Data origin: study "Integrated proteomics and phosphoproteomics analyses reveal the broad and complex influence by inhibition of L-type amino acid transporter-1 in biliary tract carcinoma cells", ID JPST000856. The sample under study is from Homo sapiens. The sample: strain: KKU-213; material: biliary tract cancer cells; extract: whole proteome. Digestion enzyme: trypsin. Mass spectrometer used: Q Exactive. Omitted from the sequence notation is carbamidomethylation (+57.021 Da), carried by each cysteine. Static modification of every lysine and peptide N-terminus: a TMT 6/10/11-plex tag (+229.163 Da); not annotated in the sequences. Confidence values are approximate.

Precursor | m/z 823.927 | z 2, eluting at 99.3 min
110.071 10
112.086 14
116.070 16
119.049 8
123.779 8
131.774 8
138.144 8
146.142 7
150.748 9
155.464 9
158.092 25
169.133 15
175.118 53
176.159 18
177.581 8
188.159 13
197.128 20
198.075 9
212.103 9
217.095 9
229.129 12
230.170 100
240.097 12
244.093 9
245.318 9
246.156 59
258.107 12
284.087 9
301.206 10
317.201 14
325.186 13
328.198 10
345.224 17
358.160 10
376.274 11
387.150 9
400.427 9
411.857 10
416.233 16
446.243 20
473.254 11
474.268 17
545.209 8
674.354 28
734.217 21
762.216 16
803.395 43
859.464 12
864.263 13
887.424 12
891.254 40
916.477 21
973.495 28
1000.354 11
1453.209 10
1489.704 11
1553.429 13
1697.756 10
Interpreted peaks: 175.118 = y1 +R, 246.156 = y2 +A, 345.224 = y3 +V, 474.268 = y4 +E, 973.495 = y8, 317.201 = b1 +S, 446.243 = b2 +E, 674.354 = b4 +LD, 803.395 = b5 +E, 916.477 = b6 +L, 158.092 = y1-17, 229.129 = y2-17, 328.198 = y3-17, 358.160 = int ELD, 387.150 = int QEE, 112.086 = Imm-R-17, 230.170 = tag ion
Ranking:
* SELDELQEEVAR - 0.99
Mods: only the fixed ones | Elemental formula: C66[13C]4H116N17[15N]O27 | Calculated monoisotopic mass: 1645.8362 Da | Share of listed intensity explained: 50% | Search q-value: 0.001 | Source protein: Ubiquitin carboxyl-terminal hydrolase 54 (USP54, Q70EL1) | Protein positions: 739-750 | Residues the ladder does not order: L3-D4, Q7-E8